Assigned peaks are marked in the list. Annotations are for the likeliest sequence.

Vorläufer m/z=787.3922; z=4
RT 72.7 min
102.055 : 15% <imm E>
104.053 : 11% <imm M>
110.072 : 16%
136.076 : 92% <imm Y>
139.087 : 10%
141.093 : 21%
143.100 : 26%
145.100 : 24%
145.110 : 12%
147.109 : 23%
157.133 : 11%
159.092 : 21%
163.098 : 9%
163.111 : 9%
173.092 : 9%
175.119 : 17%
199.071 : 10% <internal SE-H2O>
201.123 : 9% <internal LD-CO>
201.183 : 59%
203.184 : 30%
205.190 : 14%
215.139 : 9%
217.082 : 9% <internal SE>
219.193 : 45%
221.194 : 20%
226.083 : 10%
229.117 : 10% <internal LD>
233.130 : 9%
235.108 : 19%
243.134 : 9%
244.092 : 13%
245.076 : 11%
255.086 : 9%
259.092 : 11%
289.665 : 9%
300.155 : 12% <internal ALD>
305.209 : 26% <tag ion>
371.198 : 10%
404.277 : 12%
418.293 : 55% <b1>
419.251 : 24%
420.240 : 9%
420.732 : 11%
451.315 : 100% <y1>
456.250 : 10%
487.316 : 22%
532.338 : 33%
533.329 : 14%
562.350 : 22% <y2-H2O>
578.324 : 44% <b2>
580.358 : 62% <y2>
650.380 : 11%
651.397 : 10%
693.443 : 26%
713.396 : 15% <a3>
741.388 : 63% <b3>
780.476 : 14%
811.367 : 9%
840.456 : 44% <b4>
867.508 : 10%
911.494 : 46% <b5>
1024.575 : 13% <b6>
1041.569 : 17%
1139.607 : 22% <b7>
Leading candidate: (+304.21)-LC(+57.02)YVALDSEQEM(+15.99)AM(+15.99)AASSSSVEK(+304.21) [fairly high]
Chemical formula: C117[13C]14H216N32[15N]2O48S3
Monoisotopic mass: 3145.5079 Da
Error: +10.1 ppm
Neutral mass: 3145.540 Da
Order not fixed by the main ion series: S8-V21

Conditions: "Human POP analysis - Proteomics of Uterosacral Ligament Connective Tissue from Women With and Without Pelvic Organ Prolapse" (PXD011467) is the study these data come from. The biological material was derived from Homo sapiens. Conditions of this sample: material: uterosacral ligament connective tissue. Protein cleavage by trypsin. MS used: Q Exactive.